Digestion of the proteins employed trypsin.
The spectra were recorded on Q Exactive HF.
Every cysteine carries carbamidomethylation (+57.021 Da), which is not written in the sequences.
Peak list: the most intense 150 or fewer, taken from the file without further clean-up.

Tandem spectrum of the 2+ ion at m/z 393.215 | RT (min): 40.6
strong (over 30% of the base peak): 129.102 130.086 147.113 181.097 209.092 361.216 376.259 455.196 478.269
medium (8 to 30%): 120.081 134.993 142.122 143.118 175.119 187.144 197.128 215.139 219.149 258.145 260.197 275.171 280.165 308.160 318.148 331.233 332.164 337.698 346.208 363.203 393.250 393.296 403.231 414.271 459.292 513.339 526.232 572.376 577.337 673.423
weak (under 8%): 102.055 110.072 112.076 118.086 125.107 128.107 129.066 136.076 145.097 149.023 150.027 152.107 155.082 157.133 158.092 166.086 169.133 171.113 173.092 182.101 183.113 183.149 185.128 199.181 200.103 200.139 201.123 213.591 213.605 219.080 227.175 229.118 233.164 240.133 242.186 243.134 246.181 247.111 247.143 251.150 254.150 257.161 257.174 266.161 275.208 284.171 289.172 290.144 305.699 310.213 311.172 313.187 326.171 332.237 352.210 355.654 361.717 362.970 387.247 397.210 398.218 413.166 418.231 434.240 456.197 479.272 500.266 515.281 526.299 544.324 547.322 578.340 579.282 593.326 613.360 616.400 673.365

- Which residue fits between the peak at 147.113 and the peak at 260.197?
  The separation is 113.084, consistent with leucine or isoleucine (L/I) at residue mass 113.084.

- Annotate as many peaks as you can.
  y1 +K 147.11; y2 +I 260.20; y3 +A 331.23; y4 +M[Oxidation] 478.27; y5 +V 577.34; y5²⁺ 289.17; y6²⁺ +P 337.70; b2 +[Gln->pyro-Glu]-QP 209.09; b3 +V 308.16; b4 +M[Oxidation] 455.20; b5 +A 526.23; y1-H2O 129.10; y1-NH3 130.09; y2-H2O 242.19; y4-CH4SO 414.27; y5-CH4SO 513.34; y5-CH4SO²⁺ 257.17; y6-CH4SO²⁺ 305.70; a2 181.10; a3 280.17; precursor-CH4SO²⁺ 361.22; internal-VM[Oxidation]A 318.15; internal-M[Oxidation]AI 332.16; a2 13C 182.10; y3 13C 332.24; precursor-CH4SO²⁺ 13C 361.72; b4 13C 456.20; y4 13C 479.27; y5 13C 578.34

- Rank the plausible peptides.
  [Gln->pyro-Glu]-QPVM[Oxidation]AIK
Confidence: 0.99

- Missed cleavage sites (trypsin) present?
  No.

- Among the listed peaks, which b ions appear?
  b2, b3, b4 and b5.

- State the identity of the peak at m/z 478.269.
  That peak, m/z 478.269, is y4: the last 4 residues (MAIK), charge 1+.

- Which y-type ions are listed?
  y1, y2, y3, y4, y5 and y6.